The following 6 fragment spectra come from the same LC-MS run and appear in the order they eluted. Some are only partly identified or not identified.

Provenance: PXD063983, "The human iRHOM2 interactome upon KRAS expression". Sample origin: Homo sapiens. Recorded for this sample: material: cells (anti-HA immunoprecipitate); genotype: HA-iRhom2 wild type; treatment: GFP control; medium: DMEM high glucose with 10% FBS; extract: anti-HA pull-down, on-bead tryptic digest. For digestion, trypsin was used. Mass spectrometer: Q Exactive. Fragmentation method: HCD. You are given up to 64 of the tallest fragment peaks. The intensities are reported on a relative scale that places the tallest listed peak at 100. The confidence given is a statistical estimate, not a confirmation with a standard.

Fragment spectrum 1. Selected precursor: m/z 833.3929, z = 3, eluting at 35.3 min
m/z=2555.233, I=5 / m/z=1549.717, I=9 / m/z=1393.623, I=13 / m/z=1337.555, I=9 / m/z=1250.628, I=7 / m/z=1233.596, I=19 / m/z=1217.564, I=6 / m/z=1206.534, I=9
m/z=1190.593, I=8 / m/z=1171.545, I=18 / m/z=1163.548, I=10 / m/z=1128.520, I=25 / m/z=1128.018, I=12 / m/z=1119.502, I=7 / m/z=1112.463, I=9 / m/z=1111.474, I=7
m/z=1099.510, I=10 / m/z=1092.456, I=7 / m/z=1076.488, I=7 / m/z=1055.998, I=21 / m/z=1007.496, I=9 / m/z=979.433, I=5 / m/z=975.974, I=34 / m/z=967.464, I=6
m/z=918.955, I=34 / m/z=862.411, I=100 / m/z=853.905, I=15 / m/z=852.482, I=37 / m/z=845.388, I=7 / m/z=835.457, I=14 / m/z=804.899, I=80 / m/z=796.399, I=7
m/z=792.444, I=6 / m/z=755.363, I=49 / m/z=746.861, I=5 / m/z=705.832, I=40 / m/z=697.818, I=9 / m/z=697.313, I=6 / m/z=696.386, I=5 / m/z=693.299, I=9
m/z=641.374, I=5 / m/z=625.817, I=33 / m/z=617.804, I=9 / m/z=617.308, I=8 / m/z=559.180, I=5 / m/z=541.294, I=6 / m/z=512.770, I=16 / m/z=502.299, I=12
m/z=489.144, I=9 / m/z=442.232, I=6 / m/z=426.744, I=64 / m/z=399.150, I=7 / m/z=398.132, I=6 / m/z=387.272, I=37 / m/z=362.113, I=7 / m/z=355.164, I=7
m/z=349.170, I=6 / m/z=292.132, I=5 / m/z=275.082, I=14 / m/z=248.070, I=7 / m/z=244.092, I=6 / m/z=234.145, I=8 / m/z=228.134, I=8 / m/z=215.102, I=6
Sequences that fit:
1. GVSGSC[Carbamidomethyl]NIDVVC[Carbamidomethyl]PEGN[Deamidated]GHRDVIR (firm)
Peak assignments:
m/z=2555.233, I=5 [unassigned] / m/z=1549.717, I=9 [unassigned] / m/z=1393.623, I=13 [y12-NH3] / m/z=1337.555, I=9 [unassigned] / m/z=1250.628, I=7 [y11] / m/z=1233.596, I=19 [y11-NH3] / m/z=1217.564, I=6 [unassigned] / m/z=1206.534, I=9 [unassigned]
m/z=1190.593, I=8 [unassigned] / m/z=1171.545, I=18 [y21++] / m/z=1163.548, I=10 [unassigned] / m/z=1128.520, I=25 [y20++ 13C] / m/z=1128.018, I=12 [y20++] / m/z=1119.502, I=7 [y20-NH3++] / m/z=1112.463, I=9 [unassigned] / m/z=1111.474, I=7 [unassigned]
m/z=1099.510, I=10 [y19++] / m/z=1092.456, I=7 [unassigned] / m/z=1076.488, I=7 [unassigned] / m/z=1055.998, I=21 [y18++] / m/z=1007.496, I=9 [y9-NH3] / m/z=979.433, I=5 [unassigned] / m/z=975.974, I=34 [y17++] / m/z=967.464, I=6 [y17-NH3++]
m/z=918.955, I=34 [y16++] / m/z=862.411, I=100 [y15++] / m/z=853.905, I=15 [y15-NH3++] / m/z=852.482, I=37 [y7] / m/z=845.388, I=7 [unassigned] / m/z=835.457, I=14 [y7-NH3] / m/z=804.899, I=80 [y14++] / m/z=796.399, I=7 [unassigned]
m/z=792.444, I=6 [unassigned] / m/z=755.363, I=49 [y13++] / m/z=746.861, I=5 [y13-NH3++] / m/z=705.832, I=40 [y12++] / m/z=697.818, I=9 [y12-NH3++ 13C] / m/z=697.313, I=6 [y12-NH3++] / m/z=696.386, I=5 [unassigned] / m/z=693.299, I=9 [unassigned]
m/z=641.374, I=5 [y5-NH3] / m/z=625.817, I=33 [y11++] / m/z=617.804, I=9 [y11-NH3++ 13C] / m/z=617.308, I=8 [y11-NH3++] / m/z=559.180, I=5 [unassigned] / m/z=541.294, I=6 [unassigned] / m/z=512.770, I=16 [y9++] / m/z=502.299, I=12 [y4]
m/z=489.144, I=9 [unassigned] / m/z=442.232, I=6 [internal NIDV] / m/z=426.744, I=64 [y7++] / m/z=399.150, I=7 [internal PEGN[Deamidated]] / m/z=398.132, I=6 [unassigned] / m/z=387.272, I=37 [y3] / m/z=362.113, I=7 [internal SC[Carbamidomethyl]N] / m/z=355.164, I=7 [unassigned]
m/z=349.170, I=6 [unassigned] / m/z=292.132, I=5 [unassigned] / m/z=275.082, I=14 [internal C[Carbamidomethyl]N] / m/z=248.070, I=7 [internal SC[Carbamidomethyl]] / m/z=244.092, I=6 [unassigned] / m/z=234.145, I=8 [unassigned] / m/z=228.134, I=8 [internal NI] / m/z=215.102, I=6 [internal DV]

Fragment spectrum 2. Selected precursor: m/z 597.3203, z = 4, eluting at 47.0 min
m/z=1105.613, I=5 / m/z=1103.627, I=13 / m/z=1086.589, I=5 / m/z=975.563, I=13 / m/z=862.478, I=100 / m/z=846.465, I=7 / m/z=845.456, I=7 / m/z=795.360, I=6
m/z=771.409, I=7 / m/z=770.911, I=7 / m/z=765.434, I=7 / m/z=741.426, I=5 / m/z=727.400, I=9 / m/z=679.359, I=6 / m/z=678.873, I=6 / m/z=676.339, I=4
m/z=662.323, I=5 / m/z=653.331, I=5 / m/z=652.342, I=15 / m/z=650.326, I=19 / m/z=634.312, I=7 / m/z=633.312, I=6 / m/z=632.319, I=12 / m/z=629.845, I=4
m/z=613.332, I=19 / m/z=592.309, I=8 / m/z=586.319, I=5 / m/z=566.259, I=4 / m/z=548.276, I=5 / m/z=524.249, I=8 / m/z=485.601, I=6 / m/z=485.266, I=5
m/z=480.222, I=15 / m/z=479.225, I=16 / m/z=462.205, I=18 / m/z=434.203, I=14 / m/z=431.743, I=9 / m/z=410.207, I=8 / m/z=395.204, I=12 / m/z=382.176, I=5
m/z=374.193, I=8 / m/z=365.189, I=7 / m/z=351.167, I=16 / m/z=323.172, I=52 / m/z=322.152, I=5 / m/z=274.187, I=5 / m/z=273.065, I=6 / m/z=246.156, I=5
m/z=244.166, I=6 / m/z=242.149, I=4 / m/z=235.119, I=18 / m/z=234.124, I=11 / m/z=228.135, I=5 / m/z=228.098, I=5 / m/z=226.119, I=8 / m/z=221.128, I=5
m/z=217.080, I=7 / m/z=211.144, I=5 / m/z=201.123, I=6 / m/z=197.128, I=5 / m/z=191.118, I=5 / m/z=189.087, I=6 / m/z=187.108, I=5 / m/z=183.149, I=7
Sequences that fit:
1. GIPHSASPVSPD[Dehydrated]GVQIPLKEYGR (good)
Peak assignments:
m/z=1105.613, I=5 [unassigned] / m/z=1103.627, I=13 [y9] / m/z=1086.589, I=5 [y9-NH3] / m/z=975.563, I=13 [y8] / m/z=862.478, I=100 [y7] / m/z=846.465, I=7 [y7-NH3 13C] / m/z=845.456, I=7 [y7-NH3] / m/z=795.360, I=6 [unassigned]
m/z=771.409, I=7 [y14++ 13C] / m/z=770.911, I=7 [y14++] / m/z=765.434, I=7 [y6] / m/z=741.426, I=5 [unassigned] / m/z=727.400, I=9 [y13++] / m/z=679.359, I=6 [unassigned] / m/z=678.873, I=6 [y12++] / m/z=676.339, I=4 [unassigned]
m/z=662.323, I=5 [unassigned] / m/z=653.331, I=5 [unassigned] / m/z=652.342, I=15 [y5] / m/z=650.326, I=19 [b7] / m/z=634.312, I=7 [unassigned] / m/z=633.312, I=6 [b14-H2O++] / m/z=632.319, I=12 [b7-H2O] / m/z=629.845, I=4 [unassigned]
m/z=613.332, I=19 [unassigned] / m/z=592.309, I=8 [internal PD[Dehydrated]GVQI] / m/z=586.319, I=5 [unassigned] / m/z=566.259, I=4 [unassigned] / m/z=548.276, I=5 [unassigned] / m/z=524.249, I=8 [y4] / m/z=485.601, I=6 [y13+++ 13C] / m/z=485.266, I=5 [y13+++]
m/z=480.222, I=15 [internal PHSAS] / m/z=479.225, I=16 [internal PD[Dehydrated]GVQ] / m/z=462.205, I=18 [unassigned] / m/z=434.203, I=14 [unassigned] / m/z=431.743, I=9 [y7++] / m/z=410.207, I=8 [unassigned] / m/z=395.204, I=12 [y3] / m/z=382.176, I=5 [internal D[Dehydrated]GVQ]
m/z=374.193, I=8 [b8++] / m/z=365.189, I=7 [b8-H2O++] / m/z=351.167, I=16 [internal PD[Dehydrated]GV] / m/z=323.172, I=52 [unassigned] / m/z=322.152, I=5 [internal PHS] / m/z=274.187, I=5 [unassigned] / m/z=273.065, I=6 [unassigned] / m/z=246.156, I=5 [unassigned]
m/z=244.166, I=6 [unassigned] / m/z=242.149, I=4 [internal QI] / m/z=235.119, I=18 [internal PH] / m/z=234.124, I=11 [unassigned] / m/z=228.135, I=5 [internal VQ] / m/z=228.098, I=5 [unassigned] / m/z=226.119, I=8 [unassigned] / m/z=221.128, I=5 [unassigned]
m/z=217.080, I=7 [unassigned] / m/z=211.144, I=5 [internal IP] / m/z=201.123, I=6 [unassigned] / m/z=197.128, I=5 [internal PV] / m/z=191.118, I=5 [unassigned] / m/z=189.087, I=6 [unassigned] / m/z=187.108, I=5 [internal VS] / m/z=183.149, I=7 [internal IP-CO]

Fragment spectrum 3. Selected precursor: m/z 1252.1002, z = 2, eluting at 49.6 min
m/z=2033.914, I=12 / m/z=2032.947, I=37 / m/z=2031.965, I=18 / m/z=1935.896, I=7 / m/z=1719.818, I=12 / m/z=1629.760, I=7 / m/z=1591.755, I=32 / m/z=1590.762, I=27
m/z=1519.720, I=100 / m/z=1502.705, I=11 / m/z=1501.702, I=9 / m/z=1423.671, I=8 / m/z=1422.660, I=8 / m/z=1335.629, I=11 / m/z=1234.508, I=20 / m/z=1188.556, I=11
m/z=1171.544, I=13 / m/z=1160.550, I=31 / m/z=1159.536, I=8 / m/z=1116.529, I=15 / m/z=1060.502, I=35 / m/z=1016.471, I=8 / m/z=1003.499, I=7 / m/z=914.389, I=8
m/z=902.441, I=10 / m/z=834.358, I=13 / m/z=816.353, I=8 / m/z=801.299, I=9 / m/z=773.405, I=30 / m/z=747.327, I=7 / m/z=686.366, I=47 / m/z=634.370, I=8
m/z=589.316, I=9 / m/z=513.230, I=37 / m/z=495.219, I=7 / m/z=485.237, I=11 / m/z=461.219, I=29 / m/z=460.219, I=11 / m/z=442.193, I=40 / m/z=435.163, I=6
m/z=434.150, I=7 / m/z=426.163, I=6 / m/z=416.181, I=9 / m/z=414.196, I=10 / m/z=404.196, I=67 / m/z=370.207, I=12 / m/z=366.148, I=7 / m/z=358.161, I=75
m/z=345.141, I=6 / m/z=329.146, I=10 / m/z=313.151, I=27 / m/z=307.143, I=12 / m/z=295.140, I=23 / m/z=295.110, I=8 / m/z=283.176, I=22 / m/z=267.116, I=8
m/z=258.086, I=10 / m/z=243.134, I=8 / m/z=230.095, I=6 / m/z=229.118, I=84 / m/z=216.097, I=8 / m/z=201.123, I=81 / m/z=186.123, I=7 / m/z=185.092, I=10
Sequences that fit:
1. DLELPSQEAPSFQGTESPK[Carboxymethyl]PC[Carbamidomethyl]K (speculative)
Peak assignments:
m/z=2033.914, I=12 [unassigned] / m/z=2032.947, I=37 [y18] / m/z=2031.965, I=18 [unassigned] / m/z=1935.896, I=7 [y17] / m/z=1719.818, I=12 [unassigned] / m/z=1629.760, I=7 [unassigned] / m/z=1591.755, I=32 [y14] / m/z=1590.762, I=27 [unassigned]
m/z=1519.720, I=100 [unassigned] / m/z=1502.705, I=11 [y13-H2O] / m/z=1501.702, I=9 [unassigned] / m/z=1423.671, I=8 [y12] / m/z=1422.660, I=8 [unassigned] / m/z=1335.629, I=11 [unassigned] / m/z=1234.508, I=20 [unassigned] / m/z=1188.556, I=11 [unassigned]
m/z=1171.544, I=13 [y10-H2O] / m/z=1160.550, I=31 [unassigned] / m/z=1159.536, I=8 [unassigned] / m/z=1116.529, I=15 [unassigned] / m/z=1060.502, I=35 [unassigned] / m/z=1016.471, I=8 [unassigned] / m/z=1003.499, I=7 [unassigned] / m/z=914.389, I=8 [unassigned]
m/z=902.441, I=10 [unassigned] / m/z=834.358, I=13 [unassigned] / m/z=816.353, I=8 [unassigned] / m/z=801.299, I=9 [unassigned] / m/z=773.405, I=30 [unassigned] / m/z=747.327, I=7 [unassigned] / m/z=686.366, I=47 [unassigned] / m/z=634.370, I=8 [unassigned]
m/z=589.316, I=9 [unassigned] / m/z=513.230, I=37 [internal PSQEA] / m/z=495.219, I=7 [unassigned] / m/z=485.237, I=11 [unassigned] / m/z=461.219, I=29 [unassigned] / m/z=460.219, I=11 [internal PSFQ] / m/z=442.193, I=40 [internal PSQE] / m/z=435.163, I=6 [unassigned]
m/z=434.150, I=7 [unassigned] / m/z=426.163, I=6 [unassigned] / m/z=416.181, I=9 [internal SQEA] / m/z=414.196, I=10 [unassigned] / m/z=404.196, I=67 [y3] / m/z=370.207, I=12 [unassigned] / m/z=366.148, I=7 [unassigned] / m/z=358.161, I=75 [b3]
m/z=345.141, I=6 [internal SQE] / m/z=329.146, I=10 [internal QEA] / m/z=313.151, I=27 [internal PSQ] / m/z=307.143, I=12 [y2] / m/z=295.140, I=23 [internal PSQ-H2O] / m/z=295.110, I=8 [unassigned] / m/z=283.176, I=22 [unassigned] / m/z=267.116, I=8 [unassigned]
m/z=258.086, I=10 [unassigned] / m/z=243.134, I=8 [unassigned] / m/z=230.095, I=6 [unassigned] / m/z=229.118, I=84 [b2] / m/z=216.097, I=8 [unassigned] / m/z=201.123, I=81 [a2] / m/z=186.123, I=7 [unassigned] / m/z=185.092, I=10 [unassigned]

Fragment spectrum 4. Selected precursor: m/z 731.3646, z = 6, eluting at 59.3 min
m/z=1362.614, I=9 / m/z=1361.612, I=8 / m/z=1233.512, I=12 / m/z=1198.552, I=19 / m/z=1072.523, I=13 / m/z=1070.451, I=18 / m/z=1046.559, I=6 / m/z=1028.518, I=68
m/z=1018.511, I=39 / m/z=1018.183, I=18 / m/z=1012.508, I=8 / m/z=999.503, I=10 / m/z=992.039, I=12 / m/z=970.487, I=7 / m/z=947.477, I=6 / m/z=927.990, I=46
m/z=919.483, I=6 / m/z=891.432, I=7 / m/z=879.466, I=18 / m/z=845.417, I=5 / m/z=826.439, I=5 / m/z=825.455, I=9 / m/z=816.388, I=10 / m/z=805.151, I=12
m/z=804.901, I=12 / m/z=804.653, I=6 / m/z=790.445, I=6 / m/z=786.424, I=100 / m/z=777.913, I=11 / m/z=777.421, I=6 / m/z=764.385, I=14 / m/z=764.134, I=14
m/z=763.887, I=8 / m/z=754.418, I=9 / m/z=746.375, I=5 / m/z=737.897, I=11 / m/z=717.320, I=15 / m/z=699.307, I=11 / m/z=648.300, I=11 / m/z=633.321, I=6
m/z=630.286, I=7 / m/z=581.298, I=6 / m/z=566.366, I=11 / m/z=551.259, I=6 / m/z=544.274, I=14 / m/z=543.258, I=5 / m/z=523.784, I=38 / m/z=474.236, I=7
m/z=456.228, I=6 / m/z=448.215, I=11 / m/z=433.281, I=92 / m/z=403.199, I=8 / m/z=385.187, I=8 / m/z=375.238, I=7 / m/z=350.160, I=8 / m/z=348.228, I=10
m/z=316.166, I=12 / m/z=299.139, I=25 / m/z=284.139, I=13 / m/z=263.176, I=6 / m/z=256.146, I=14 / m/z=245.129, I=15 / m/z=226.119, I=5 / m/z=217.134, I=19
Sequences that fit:
1. GIPFASASSSVYYGSYSRPYGSDKPWPSLLDKEREESLR as its M+1 isotope (good)
Peak assignments:
m/z=1362.614, I=9 [unassigned] / m/z=1361.612, I=8 [unassigned] / m/z=1233.512, I=12 [unassigned] / m/z=1198.552, I=19 [unassigned] / m/z=1072.523, I=13 [y27+++] / m/z=1070.451, I=18 [unassigned] / m/z=1046.559, I=6 [y8] / m/z=1028.518, I=68 [unassigned]
m/z=1018.511, I=39 [y26+++ 13C] / m/z=1018.183, I=18 [y26+++] / m/z=1012.508, I=8 [unassigned] / m/z=999.503, I=10 [unassigned] / m/z=992.039, I=12 [y16++] / m/z=970.487, I=7 [unassigned] / m/z=947.477, I=6 [unassigned] / m/z=927.990, I=46 [y15++]
m/z=919.483, I=6 [y15-NH3++] / m/z=891.432, I=7 [unassigned] / m/z=879.466, I=18 [y14++] / m/z=845.417, I=5 [unassigned] / m/z=826.439, I=5 [unassigned] / m/z=825.455, I=9 [unassigned] / m/z=816.388, I=10 [unassigned] / m/z=805.151, I=12 [unassigned]
m/z=804.901, I=12 [unassigned] / m/z=804.653, I=6 [unassigned] / m/z=790.445, I=6 [unassigned] / m/z=786.424, I=100 [y13++] / m/z=777.913, I=11 [y13-NH3++] / m/z=777.421, I=6 [y13-H2O++] / m/z=764.385, I=14 [unassigned] / m/z=764.134, I=14 [unassigned]
m/z=763.887, I=8 [unassigned] / m/z=754.418, I=9 [unassigned] / m/z=746.375, I=5 [unassigned] / m/z=737.897, I=11 [y12++] / m/z=717.320, I=15 [unassigned] / m/z=699.307, I=11 [unassigned] / m/z=648.300, I=11 [internal PYGSDK] / m/z=633.321, I=6 [y5]
m/z=630.286, I=7 [unassigned] / m/z=581.298, I=6 [y9++] / m/z=566.366, I=11 [unassigned] / m/z=551.259, I=6 [unassigned] / m/z=544.274, I=14 [unassigned] / m/z=543.258, I=5 [unassigned] / m/z=523.784, I=38 [y8++] / m/z=474.236, I=7 [internal PFASA]
m/z=456.228, I=6 [unassigned] / m/z=448.215, I=11 [unassigned] / m/z=433.281, I=92 [unassigned] / m/z=403.199, I=8 [internal PFAS] / m/z=385.187, I=8 [unassigned] / m/z=375.238, I=7 [y3] / m/z=350.160, I=8 [unassigned] / m/z=348.228, I=10 [unassigned]
m/z=316.166, I=12 [internal PFA] / m/z=299.139, I=25 [unassigned] / m/z=284.139, I=13 [unassigned] / m/z=263.176, I=6 [unassigned] / m/z=256.146, I=14 [unassigned] / m/z=245.129, I=15 [unassigned] / m/z=226.119, I=5 [unassigned] / m/z=217.134, I=19 [unassigned]

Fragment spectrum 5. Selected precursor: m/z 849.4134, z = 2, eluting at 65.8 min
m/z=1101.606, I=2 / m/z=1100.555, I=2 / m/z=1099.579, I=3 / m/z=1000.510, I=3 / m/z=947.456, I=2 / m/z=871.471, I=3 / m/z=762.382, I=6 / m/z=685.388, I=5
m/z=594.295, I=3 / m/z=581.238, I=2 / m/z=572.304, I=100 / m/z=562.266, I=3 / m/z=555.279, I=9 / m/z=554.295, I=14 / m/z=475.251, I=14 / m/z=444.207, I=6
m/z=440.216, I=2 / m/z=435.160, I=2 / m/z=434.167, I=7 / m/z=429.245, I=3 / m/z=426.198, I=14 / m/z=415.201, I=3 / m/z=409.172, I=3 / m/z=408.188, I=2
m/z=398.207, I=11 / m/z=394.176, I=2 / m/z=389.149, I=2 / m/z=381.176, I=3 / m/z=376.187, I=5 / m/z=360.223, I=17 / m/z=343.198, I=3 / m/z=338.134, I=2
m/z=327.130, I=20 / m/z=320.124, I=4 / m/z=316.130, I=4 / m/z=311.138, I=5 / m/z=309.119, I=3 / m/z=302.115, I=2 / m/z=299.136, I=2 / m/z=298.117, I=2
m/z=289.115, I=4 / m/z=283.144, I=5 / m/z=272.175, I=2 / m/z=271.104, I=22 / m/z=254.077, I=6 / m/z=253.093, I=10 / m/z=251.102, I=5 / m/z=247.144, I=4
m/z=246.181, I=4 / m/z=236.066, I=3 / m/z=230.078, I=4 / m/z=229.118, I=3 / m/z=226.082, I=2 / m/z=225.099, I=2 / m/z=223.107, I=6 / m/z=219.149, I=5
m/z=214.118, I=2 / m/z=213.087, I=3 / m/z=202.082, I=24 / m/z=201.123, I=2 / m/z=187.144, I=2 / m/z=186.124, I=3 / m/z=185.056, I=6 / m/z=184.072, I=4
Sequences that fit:
1. NSSYFVEWIPN[Deamidated]NVK (good)
2. NSSYFVEWIPNN[Deamidated]VK (speculative)
Peak assignments, taking the likeliest candidate:
m/z=1101.606, I=2 [unassigned] / m/z=1100.555, I=2 [unassigned] / m/z=1099.579, I=3 [y9] / m/z=1000.510, I=3 [y8] / m/z=947.456, I=2 [unassigned] / m/z=871.471, I=3 [y7] / m/z=762.382, I=6 [unassigned] / m/z=685.388, I=5 [y6]
m/z=594.295, I=3 [unassigned] / m/z=581.238, I=2 [b5-H2O] / m/z=572.304, I=100 [y5] / m/z=562.266, I=3 [internal FVEW] / m/z=555.279, I=9 [y5-NH3] / m/z=554.295, I=14 [unassigned] / m/z=475.251, I=14 [y4] / m/z=444.207, I=6 [unassigned]
m/z=440.216, I=2 [internal IPN[Deamidated]N] / m/z=435.160, I=2 [unassigned] / m/z=434.167, I=7 [b4-H2O] / m/z=429.245, I=3 [unassigned] / m/z=426.198, I=14 [internal PN[Deamidated]NV] / m/z=415.201, I=3 [internal VEW] / m/z=409.172, I=3 [unassigned] / m/z=408.188, I=2 [unassigned]
m/z=398.207, I=11 [unassigned] / m/z=394.176, I=2 [unassigned] / m/z=389.149, I=2 [unassigned] / m/z=381.176, I=3 [unassigned] / m/z=376.187, I=5 [internal FVE] / m/z=360.223, I=17 [y3] / m/z=343.198, I=3 [y3-NH3] / m/z=338.134, I=2 [internal SSY]
m/z=327.130, I=20 [internal PN[Deamidated]N] / m/z=320.124, I=4 [internal SSY-H2O] / m/z=316.130, I=4 [internal EW] / m/z=311.138, I=5 [internal YF] / m/z=309.119, I=3 [unassigned] / m/z=302.115, I=2 [unassigned] / m/z=299.136, I=2 [unassigned] / m/z=298.117, I=2 [internal EW-H2O]
m/z=289.115, I=4 [b3] / m/z=283.144, I=5 [internal YF-CO] / m/z=272.175, I=2 [unassigned] / m/z=271.104, I=22 [b3-H2O] / m/z=254.077, I=6 [unassigned] / m/z=253.093, I=10 [unassigned] / m/z=251.102, I=5 [internal SY] / m/z=247.144, I=4 [internal FV]
m/z=246.181, I=4 [y2] / m/z=236.066, I=3 [unassigned] / m/z=230.078, I=4 [internal N[Deamidated]N] / m/z=229.118, I=3 [internal VE] / m/z=226.082, I=2 [unassigned] / m/z=225.099, I=2 [unassigned] / m/z=223.107, I=6 [internal SY-CO] / m/z=219.149, I=5 [internal FV-CO]
m/z=214.118, I=2 [internal NV] / m/z=213.087, I=3 [internal PN[Deamidated]] / m/z=202.082, I=24 [b2] / m/z=201.123, I=2 [internal VE-CO] / m/z=187.144, I=2 [unassigned] / m/z=186.124, I=3 [internal NV-CO] / m/z=185.056, I=6 [b2-NH3] / m/z=184.072, I=4 [b2-H2O]

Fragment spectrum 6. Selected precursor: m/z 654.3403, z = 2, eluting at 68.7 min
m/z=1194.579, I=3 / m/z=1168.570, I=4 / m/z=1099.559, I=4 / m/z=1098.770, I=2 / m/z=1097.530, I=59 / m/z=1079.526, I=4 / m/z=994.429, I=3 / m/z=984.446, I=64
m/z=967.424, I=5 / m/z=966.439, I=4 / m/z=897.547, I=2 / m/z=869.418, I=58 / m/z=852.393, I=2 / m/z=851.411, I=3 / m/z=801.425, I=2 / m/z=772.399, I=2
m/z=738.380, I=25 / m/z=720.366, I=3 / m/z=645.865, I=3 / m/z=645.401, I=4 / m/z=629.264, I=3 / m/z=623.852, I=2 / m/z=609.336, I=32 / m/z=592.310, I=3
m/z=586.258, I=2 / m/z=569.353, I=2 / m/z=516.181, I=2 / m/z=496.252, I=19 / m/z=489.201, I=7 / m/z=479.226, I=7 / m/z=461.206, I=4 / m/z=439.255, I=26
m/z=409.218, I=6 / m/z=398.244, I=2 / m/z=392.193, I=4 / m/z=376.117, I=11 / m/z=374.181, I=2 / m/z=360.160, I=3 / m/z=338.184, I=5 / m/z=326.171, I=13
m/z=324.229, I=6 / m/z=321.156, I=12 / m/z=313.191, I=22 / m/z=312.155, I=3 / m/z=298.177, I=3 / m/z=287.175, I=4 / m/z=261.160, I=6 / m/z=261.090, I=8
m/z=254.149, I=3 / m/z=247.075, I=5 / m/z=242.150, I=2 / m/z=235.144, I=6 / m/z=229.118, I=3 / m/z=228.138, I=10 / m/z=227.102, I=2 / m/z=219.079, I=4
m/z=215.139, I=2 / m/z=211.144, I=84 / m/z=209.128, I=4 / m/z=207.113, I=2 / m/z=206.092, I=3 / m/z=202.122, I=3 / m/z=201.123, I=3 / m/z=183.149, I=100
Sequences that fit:
1. [Delta:H(2)C(2)]-LALDMEISAYR (good)
Peak assignments:
m/z=1194.579, I=3 [unassigned] / m/z=1168.570, I=4 [y10] / m/z=1099.559, I=4 [unassigned] / m/z=1098.770, I=2 [unassigned] / m/z=1097.530, I=59 [y9] / m/z=1079.526, I=4 [y9-H2O] / m/z=994.429, I=3 [unassigned] / m/z=984.446, I=64 [y8]
m/z=967.424, I=5 [y8-NH3] / m/z=966.439, I=4 [y8-H2O] / m/z=897.547, I=2 [unassigned] / m/z=869.418, I=58 [y7] / m/z=852.393, I=2 [y7-NH3] / m/z=851.411, I=3 [y7-H2O] / m/z=801.425, I=2 [unassigned] / m/z=772.399, I=2 [unassigned]
m/z=738.380, I=25 [y6] / m/z=720.366, I=3 [y6-H2O] / m/z=645.865, I=3 [unassigned] / m/z=645.401, I=4 [unassigned] / m/z=629.264, I=3 [unassigned] / m/z=623.852, I=2 [unassigned] / m/z=609.336, I=32 [y5] / m/z=592.310, I=3 [y5-NH3]
m/z=586.258, I=2 [unassigned] / m/z=569.353, I=2 [unassigned] / m/z=516.181, I=2 [unassigned] / m/z=496.252, I=19 [y4] / m/z=489.201, I=7 [internal LDME] / m/z=479.226, I=7 [y4-NH3] / m/z=461.206, I=4 [internal MEIS] / m/z=439.255, I=26 [b4]
m/z=409.218, I=6 [y3] / m/z=398.244, I=2 [unassigned] / m/z=392.193, I=4 [y3-NH3] / m/z=376.117, I=11 [internal DME] / m/z=374.181, I=2 [unassigned] / m/z=360.160, I=3 [internal LDM] / m/z=338.184, I=5 [y2] / m/z=326.171, I=13 [unassigned]
m/z=324.229, I=6 [b3] / m/z=321.156, I=12 [y2-NH3] / m/z=313.191, I=22 [unassigned] / m/z=312.155, I=3 [unassigned] / m/z=298.177, I=3 [unassigned] / m/z=287.175, I=4 [unassigned] / m/z=261.160, I=6 [unassigned] / m/z=261.090, I=8 [internal ME]
m/z=254.149, I=3 [unassigned] / m/z=247.075, I=5 [internal DM] / m/z=242.150, I=2 [unassigned] / m/z=235.144, I=6 [unassigned] / m/z=229.118, I=3 [internal LD] / m/z=228.138, I=10 [unassigned] / m/z=227.102, I=2 [unassigned] / m/z=219.079, I=4 [internal DM-CO]
m/z=215.139, I=2 [unassigned] / m/z=211.144, I=84 [b2] / m/z=209.128, I=4 [unassigned] / m/z=207.113, I=2 [unassigned] / m/z=206.092, I=3 [unassigned] / m/z=202.122, I=3 [unassigned] / m/z=201.123, I=3 [internal IS] / m/z=183.149, I=100 [a2]